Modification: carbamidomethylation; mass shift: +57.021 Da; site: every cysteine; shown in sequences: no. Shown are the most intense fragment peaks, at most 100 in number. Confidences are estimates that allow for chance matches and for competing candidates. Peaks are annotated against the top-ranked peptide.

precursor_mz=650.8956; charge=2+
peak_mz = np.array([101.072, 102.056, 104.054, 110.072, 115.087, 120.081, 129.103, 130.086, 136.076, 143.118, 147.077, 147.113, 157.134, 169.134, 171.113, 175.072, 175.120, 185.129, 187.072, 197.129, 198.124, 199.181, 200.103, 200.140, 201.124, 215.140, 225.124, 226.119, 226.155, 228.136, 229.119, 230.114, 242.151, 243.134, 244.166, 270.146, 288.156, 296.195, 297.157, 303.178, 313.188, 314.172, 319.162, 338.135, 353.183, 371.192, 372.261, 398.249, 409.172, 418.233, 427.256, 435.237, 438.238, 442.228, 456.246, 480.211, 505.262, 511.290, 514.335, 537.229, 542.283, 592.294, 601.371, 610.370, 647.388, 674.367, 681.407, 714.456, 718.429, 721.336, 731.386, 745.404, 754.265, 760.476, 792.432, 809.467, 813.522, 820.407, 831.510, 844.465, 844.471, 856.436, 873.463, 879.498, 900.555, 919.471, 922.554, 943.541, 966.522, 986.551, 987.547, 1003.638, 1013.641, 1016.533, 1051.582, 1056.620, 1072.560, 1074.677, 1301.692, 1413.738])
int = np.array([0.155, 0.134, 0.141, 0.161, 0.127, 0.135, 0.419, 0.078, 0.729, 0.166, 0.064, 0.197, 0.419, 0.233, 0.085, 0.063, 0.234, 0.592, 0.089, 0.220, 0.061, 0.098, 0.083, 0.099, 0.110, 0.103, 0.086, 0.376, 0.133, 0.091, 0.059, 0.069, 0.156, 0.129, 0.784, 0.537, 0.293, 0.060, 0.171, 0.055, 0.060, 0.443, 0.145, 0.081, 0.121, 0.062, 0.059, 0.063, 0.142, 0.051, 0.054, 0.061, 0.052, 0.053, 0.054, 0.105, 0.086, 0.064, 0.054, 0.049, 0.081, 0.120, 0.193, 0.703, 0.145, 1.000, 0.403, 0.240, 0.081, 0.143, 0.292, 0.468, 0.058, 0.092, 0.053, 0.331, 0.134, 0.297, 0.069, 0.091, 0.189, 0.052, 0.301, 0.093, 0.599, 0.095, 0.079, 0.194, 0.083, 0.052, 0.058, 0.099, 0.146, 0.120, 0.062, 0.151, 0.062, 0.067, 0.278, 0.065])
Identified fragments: 244.166 -> y(2) | 900.555 -> y(9) | 270.146 -> b(3)-H2O | 129.103 -> y(1)-H2O | 288.156 -> b(3) | 714.456 -> y(7) | 147.113 -> y(1) | 601.371 -> y(6) | 1013.641 -> y(10) | 813.522 -> y(8) | 226.155 -> y(2)-H2O | 130.086 -> y(1)-NH3 | 147.077 -> a(2) | 175.072 -> b(2) | 372.261 -> y(3) | 514.335 -> y(5)
Shortlist:
* SSLISVLSAAKPK (confidence 99%)
Modified residues: none; Chemical formula: C58H105N15O18; Calculated monoisotopic mass: 1299.7762 Da; From protein: GTPase Obg (obg, A0ABY3Z694); Protein's organism: Streptomyces rimosus; Residues the ladder does not order: none

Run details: Species: Streptomyces rimosus subsp. rimosus. Sample details: material: cells. Proteins were subjected to digestion with trypsin. The instrument used was Q Exactive HF. Note that fragments of known charge are reported as if singly charged.